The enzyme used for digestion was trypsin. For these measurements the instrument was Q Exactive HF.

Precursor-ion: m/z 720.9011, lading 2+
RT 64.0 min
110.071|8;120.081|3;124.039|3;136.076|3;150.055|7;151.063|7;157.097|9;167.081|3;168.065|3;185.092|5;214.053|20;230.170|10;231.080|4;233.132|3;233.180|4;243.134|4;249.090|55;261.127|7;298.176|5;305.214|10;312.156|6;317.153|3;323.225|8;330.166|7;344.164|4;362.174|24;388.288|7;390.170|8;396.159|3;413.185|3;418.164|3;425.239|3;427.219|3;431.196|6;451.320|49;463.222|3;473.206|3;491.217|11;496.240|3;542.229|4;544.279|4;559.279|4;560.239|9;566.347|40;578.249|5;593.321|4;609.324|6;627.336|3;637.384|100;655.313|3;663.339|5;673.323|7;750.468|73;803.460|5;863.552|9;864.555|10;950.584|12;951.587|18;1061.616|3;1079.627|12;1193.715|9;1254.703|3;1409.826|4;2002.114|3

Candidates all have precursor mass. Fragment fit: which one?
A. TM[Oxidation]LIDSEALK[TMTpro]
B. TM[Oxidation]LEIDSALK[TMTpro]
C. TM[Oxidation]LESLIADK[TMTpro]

TM[Oxidation]LESLIADK[TMTpro], choice C.

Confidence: almost certain
Explained peaks:
185.092  b2-CH4SO
231.080  b2-H2O
233.132  internal-M[Oxidation]L-CO
243.134  internal-LE
249.090  b2
261.127  internal-M[Oxidation]L
298.176  b3-CH4SO
305.214  tag ion
312.156  internal-LES-H2O
330.166  internal-LES
344.164  b3-H2O
362.174  b3
390.170  internal-M[Oxidation]LE
427.219  b4-CH4SO
451.320  y1
463.222  a4
473.206  b4-H2O
491.217  b4
560.239  b5-H2O
566.347  y2
578.249  b5
627.336  b6-CH4SO
637.384  y3
673.323  b6-H2O
750.468  y4
863.552  y5
950.584  y6
1061.616  y7-H2O
1079.627  y7